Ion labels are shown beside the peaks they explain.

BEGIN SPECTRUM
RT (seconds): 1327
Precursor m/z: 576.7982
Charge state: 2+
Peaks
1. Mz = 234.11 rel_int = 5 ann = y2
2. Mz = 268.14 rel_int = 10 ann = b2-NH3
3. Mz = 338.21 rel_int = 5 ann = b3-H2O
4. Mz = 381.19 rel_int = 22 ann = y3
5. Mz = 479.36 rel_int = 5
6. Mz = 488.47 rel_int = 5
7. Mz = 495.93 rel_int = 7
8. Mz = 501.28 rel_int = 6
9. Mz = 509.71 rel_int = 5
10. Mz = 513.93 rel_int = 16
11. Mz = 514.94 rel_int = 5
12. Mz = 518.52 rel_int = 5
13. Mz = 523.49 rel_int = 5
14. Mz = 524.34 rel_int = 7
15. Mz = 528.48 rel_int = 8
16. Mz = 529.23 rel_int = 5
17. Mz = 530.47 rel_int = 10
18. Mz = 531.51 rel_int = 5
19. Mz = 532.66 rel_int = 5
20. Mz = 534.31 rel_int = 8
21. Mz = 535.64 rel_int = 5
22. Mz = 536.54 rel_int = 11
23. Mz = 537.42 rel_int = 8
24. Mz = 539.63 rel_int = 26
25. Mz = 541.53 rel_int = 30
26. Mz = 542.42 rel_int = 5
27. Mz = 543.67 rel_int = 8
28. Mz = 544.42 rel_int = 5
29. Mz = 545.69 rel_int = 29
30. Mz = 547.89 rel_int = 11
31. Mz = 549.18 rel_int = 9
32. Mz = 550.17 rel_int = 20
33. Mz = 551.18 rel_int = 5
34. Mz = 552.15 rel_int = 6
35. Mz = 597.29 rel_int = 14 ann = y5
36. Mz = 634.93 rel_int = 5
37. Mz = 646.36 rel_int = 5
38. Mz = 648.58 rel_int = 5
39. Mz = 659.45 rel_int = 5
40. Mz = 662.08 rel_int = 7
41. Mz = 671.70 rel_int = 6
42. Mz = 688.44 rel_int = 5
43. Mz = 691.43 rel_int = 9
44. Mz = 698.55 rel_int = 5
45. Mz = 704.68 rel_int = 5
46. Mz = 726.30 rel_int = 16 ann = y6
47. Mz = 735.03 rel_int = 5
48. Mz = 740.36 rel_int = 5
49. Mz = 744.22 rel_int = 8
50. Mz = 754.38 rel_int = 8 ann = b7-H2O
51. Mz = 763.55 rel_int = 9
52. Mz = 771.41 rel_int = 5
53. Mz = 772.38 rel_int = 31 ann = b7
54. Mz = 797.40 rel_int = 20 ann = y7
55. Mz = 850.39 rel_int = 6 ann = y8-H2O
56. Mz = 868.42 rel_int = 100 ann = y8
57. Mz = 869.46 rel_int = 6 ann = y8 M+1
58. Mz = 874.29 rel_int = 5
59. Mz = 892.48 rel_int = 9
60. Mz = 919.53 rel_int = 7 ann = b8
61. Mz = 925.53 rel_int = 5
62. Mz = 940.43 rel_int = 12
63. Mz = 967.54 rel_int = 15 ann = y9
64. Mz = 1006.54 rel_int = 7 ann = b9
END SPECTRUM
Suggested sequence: (cam)-KVAAETDFSK - low, 55%; K(cam)VAAETDFSK - very low, 35%
Localization is not certain.
Neutral mass: 1151.582 Da

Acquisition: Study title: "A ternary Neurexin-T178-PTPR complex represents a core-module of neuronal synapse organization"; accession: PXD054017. Species in the dataset: Mus musculus and Rattus norvegicus. Sample conditions: material: brain membrane fraction; treatment: affinity purification with anti-RTN4R; method: Orbitrap Elite, CID top10. Cleaved with trypsin. MS2 resolution: low (0.5 m/z tolerance).